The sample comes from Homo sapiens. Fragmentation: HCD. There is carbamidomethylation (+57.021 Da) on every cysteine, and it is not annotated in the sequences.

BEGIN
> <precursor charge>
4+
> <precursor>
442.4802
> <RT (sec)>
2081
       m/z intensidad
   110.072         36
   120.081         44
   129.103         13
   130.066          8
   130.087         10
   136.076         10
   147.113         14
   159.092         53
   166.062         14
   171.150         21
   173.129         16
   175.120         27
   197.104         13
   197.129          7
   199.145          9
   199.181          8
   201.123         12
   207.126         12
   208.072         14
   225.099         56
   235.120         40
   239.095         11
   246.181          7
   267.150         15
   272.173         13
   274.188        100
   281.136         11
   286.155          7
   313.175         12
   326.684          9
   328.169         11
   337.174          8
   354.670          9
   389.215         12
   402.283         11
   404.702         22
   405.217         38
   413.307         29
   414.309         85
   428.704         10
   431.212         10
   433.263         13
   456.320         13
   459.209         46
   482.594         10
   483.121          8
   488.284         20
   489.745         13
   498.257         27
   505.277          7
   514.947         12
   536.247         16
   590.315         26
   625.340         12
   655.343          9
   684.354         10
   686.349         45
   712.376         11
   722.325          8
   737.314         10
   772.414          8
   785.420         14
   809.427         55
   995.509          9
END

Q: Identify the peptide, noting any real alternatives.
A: SHPHITVWPSHVDVR 99%

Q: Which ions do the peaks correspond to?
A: 110.072 [imm(H)]; 159.092 [imm(W)]; 173.129 [TV-CO internal]; 175.120 [y1]; 197.104 [a2]; 201.123 [TV internal]; 207.126 [HP-CO internal]; 225.099 [b2]; 235.120 [HP internal]; 274.188 [y2]; 286.155 [VW internal]; 313.175 [y5^2+]; 328.169 [b6-H2O^2+]; 337.174 [b6^2+]; 389.215 [y3]; 405.217 [y7^2+]; 459.209 [b4]; 482.594 [y12^3+]; 488.284 [y4]; 489.745 [y8-NH3^2+]; 498.257 [y8^2+]; 514.947 [y13^3+]; 536.247 [PSHVD internal]; 625.340 [y5]; 712.376 [y6]; 772.414 [b7]; 809.427 [y7]; 995.509 [y8]